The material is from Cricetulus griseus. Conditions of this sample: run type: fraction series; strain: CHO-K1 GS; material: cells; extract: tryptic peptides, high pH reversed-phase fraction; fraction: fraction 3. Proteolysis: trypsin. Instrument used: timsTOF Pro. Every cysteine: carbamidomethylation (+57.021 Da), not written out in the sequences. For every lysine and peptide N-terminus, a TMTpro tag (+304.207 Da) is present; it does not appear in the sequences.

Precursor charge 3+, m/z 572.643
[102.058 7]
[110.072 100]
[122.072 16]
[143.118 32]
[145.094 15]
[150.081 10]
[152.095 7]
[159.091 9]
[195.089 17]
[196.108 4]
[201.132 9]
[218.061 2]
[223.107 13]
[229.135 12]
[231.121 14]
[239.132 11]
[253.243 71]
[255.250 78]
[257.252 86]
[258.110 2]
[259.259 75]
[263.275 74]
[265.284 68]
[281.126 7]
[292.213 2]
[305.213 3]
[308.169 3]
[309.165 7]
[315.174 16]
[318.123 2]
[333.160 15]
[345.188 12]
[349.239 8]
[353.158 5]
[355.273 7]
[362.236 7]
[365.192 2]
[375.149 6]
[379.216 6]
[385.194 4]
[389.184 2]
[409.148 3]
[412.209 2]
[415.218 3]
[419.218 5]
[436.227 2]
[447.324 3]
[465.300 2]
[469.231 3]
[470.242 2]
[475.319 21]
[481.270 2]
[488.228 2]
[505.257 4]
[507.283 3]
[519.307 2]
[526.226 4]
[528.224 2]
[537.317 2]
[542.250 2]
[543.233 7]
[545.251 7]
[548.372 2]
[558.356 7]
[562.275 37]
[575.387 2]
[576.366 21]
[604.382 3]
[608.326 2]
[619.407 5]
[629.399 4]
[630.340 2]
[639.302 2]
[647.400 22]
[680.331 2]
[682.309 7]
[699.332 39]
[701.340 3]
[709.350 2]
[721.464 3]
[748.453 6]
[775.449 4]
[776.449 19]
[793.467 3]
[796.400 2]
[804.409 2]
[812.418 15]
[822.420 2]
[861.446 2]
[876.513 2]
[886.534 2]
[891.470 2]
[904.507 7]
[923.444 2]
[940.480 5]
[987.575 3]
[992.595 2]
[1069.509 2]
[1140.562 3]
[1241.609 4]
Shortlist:
- GITAEQLHGLGCR 99%
Modified residues: only the fixed ones
Formula: C66[13C]7H123N21[15N]2O22S
Calculated monoisotopic mass: 1714.9109 Da
Share of listed intensity explained: 31%
Bond coverage: 9 of 12
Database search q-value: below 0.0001
Protein's organism: Cricetulus griseus
Matched peaks:
110.072  imm(H)
305.213  cleaved tag
308.169  LHG internal
318.123  y2-NH3
362.236  b1
365.192  HGLG internal
375.149  y3-NH3
415.218  ITAE internal
436.227  QLHG internal
447.324  a2
475.319  b2
488.228  y4-NH3
505.257  y4
545.251  y5-NH3
548.372  a3
558.356  b3-H2O
562.275  y5
576.366  b3
619.407  a4
629.399  b4-H2O
647.400  b4
682.309  y6-NH3
699.332  y6
748.453  a5
776.449  b5
812.418  y7
876.513  a6
904.507  b6
923.444  y8-NH3
940.480  y8
1069.509  y9
1140.562  y10
1241.609  y11